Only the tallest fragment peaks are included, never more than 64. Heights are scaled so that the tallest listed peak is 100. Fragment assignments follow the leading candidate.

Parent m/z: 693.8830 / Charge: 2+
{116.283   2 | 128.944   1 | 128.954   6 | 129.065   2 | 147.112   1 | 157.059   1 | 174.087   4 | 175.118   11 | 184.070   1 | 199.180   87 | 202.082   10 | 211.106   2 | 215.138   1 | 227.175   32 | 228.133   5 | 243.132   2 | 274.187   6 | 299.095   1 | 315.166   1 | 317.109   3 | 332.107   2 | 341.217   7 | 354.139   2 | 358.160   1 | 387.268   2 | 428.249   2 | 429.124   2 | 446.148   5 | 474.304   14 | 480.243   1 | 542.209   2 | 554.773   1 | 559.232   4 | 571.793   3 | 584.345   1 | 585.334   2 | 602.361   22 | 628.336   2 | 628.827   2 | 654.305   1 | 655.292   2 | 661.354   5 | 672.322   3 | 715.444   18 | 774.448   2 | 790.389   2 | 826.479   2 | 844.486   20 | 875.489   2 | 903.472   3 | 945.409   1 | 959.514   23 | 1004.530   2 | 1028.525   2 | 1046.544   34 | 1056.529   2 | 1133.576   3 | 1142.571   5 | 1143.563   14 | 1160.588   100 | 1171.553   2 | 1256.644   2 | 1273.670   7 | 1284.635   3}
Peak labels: [(175.12, "y1"), (274.19, "y2"), (387.27, "y3"), (474.30, "y4"), (602.36, "y5"), (715.44, "y6"), (844.49, "y7"), (959.51, "y8"), (1046.54, "y9"), (1160.59, "y10"), (1273.67, "y11"), (227.18, "b2"), (341.22, "b3"), (428.25, "b4"), (672.32, "b6"), (584.35, "y5-H2O"), (585.33, "y5-NH3"), (826.48, "y7-H2O"), (1028.53, "y9-H2O"), (1142.57, "y10-H2O"), (1143.56, "y10-NH3"), (571.79, "y10-H2O++"), (1256.64, "y11-NH3"), (628.34, "y11-H2O++"), (628.83, "y11-NH3++"), (654.31, "b6-H2O"), (655.29, "b6-NH3"), (199.18, "a2"), (174.09, "internal-NS-CO"), (184.07, "internal-NS-H2O"), (202.08, "internal-NS"), (215.14, "internal-EI-CO"), (228.13, "internal-IN"), (243.13, "internal-EI"), (315.17, "internal-INS"), (317.11, "internal-NSD"), (332.11, "internal-SDE"), (358.16, "internal-DEI"), (446.15, "internal-NSDE")]
Putative peptide: IINSDEIQSIVR (99%)
Modifications: none
Formula: C59H103N17O21
Monoisotopic mass: 1385.7514 Da
Bond coverage: 11 of 11
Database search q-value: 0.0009
Taxon: Marchantia polymorpha
Observed mass: 1385.751 Da
Order not fixed by the main ion series: none

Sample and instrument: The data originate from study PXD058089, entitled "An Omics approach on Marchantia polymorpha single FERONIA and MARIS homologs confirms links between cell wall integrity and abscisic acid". Sample from Marchantia polymorpha. Recorded for this sample: run type: fraction series; material: thallus with rhizoids; pooled conditions: Tak-1, Tak-2, Mpfer-1, Mpmri-1; extract: strong cation exchange fractionation; fraction: SCX fraction 6. Proteins were proteolysed with trypsin. Instrument and fragmentation method: Q Exactive Plus, HCD.